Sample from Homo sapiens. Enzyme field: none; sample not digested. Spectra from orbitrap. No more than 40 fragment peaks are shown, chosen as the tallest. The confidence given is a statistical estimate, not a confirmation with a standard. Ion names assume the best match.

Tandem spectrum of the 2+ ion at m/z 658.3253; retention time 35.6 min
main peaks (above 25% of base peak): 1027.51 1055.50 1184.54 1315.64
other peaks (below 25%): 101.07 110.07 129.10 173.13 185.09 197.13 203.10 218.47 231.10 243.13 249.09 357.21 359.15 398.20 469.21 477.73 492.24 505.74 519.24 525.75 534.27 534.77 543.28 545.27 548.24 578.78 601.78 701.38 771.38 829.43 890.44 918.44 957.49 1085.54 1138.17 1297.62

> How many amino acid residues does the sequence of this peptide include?
A total of 10 residues.

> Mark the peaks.
y3 +HEI = 398.20; y4 +F = 545.27; y5 +R = 701.38; y6 +Q = 829.43; y7 +Q = 957.49; y8 +Q = 1085.54; y8^2+ = 543.28; b2 +TE = 231.10; b3 +Q = 359.15; b6 +QQR = 771.38; b7 +F = 918.44; b8 +H = 1055.50; b9 +E = 1184.54; y2-18 = 243.13; y8-18^2+ = 534.27; y8-17^2+ = 534.77; b8-18^2+ = 519.24; a2 = 203.10; a8 = 1027.51; precursor = 1315.64; Q immonium = 101.07; H immonium = 110.07

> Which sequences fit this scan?
TEQQQRFHEI
Estimated confidence: 0.99

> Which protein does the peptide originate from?
ADP-ribosylation factor-like protein 6-interacting protein 1 (ARL6IP1, Q15041), residues 99 to 108.